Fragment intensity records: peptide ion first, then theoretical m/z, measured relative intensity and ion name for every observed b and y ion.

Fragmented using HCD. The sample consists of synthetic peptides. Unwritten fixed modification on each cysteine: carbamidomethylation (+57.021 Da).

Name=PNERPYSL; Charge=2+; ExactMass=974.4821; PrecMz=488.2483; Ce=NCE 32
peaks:
132.1019|18 = y1
212.1030|12 = b2
219.1339|14 = y2
341.1456|4 = b3
422.7010|7 = b7(2+)
479.2500|7 = y4
497.2467|11 = b4
635.3511|9 = y5
757.3628|13 = b6
764.3937|33 = y6
844.3948|7 = b7
878.4366|100 = y7
END

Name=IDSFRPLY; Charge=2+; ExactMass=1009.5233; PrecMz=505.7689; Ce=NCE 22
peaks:
182.0812|20 = y1
229.1183|53 = b2
295.1652|2 = y2
316.1503|5 = b3
358.6899|3 = b6(2+)
391.7134|2 = y6(2+)
392.2180|9 = y3
415.2320|6 = b7(2+)
548.3191|8 = y4
619.3198|9 = b5
695.3875|12 = y5
782.4196|100 = y6
829.4567|18 = b7
897.4465|70 = y7
END

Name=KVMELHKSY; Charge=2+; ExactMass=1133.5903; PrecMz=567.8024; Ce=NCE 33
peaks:
182.0812|31 = y1
228.1707|16 = b2
269.1132|40 = y2
397.2082|47 = y3
433.7495|51 = b7(2+)
454.2207|13 = y7(2+)
477.2655|29 = b8(2+)
534.2671|44 = y4
647.3511|18 = y5
738.3967|64 = b6
776.3937|13 = y6
866.4917|16 = b7
907.4342|100 = y7
1006.5026|42 = y8
END